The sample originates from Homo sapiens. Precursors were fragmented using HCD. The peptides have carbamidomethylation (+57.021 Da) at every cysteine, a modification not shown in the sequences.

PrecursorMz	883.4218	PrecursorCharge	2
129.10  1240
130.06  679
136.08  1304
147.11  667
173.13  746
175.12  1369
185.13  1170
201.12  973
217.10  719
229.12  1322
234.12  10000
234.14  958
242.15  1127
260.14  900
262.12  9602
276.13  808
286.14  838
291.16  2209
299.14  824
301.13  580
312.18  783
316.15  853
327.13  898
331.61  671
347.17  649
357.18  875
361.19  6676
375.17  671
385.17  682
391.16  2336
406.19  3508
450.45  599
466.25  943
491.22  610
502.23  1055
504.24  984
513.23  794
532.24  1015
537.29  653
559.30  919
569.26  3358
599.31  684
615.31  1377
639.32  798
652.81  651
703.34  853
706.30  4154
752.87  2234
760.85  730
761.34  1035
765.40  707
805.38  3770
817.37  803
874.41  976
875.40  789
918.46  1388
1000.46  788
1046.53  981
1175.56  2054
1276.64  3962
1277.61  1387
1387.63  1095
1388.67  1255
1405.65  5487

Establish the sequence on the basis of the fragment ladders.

For the precursor at m/z 883.4218 in charge state 2+, the neutral mass is 1764.829 Da.

y series, reading in from the C-terminus, initial value water plus a proton (19.018):
y1 147.11: +128.09 = K
y2 234.14: +87.03 = S
y3 291.16: +57.02 = G
y4 406.19: +115.03 = perhaps D
y5 569.26: +163.07 = Y
y6 706.30: +137.04 = H
y7 805.38: +99.08 = V
y8 918.46: +113.08 = L/I
y9 1046.53: +128.07 = Q
y10 1175.56: +129.03 = E
y12 1405.65: +230.09 = a gap that could be E + T, or M + V
Between the last y ion and the whole peptide (MH+): 360.19 = residues left unassigned

b series (read from the N-terminus; start 1.007, a proton):
b2 262.12: +261.11 = a gap that could be F + N
b3 361.19: +99.07 = V

These singly charged ions give only part of the sequence: <gap 261.11>V<gap 230.09>EQLVHY<gap 115.03>GSK. Any L could be I.

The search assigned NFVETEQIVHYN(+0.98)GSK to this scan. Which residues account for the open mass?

NF weighs 261.111, for the gap of 261.11.
ET weighs 230.090, for the gap of 230.09.
N(+0.98) weighs 115.027, for the gap of 115.03.
Calculated mass 1764.832 Da; observed 1764.829 Da.

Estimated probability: 99%
Peaks accounted for: y1-H2O 129.10; Y immonium 136.08; y1 147.11; internal VE-CO 201.12; internal VE 229.12; a2 234.12; y2 234.14; internal QI 242.15; b2 262.12; y3 291.16; internal HY 301.13; b3 361.19; y4 406.19; y5 569.26; y12++ 703.34; y6 706.30; y13++ 752.87; y7 805.38; prec-H2O++ 874.41; y8 918.46; y9 1046.53; y10 1175.56; y12-H2O 1387.63; y12 1405.65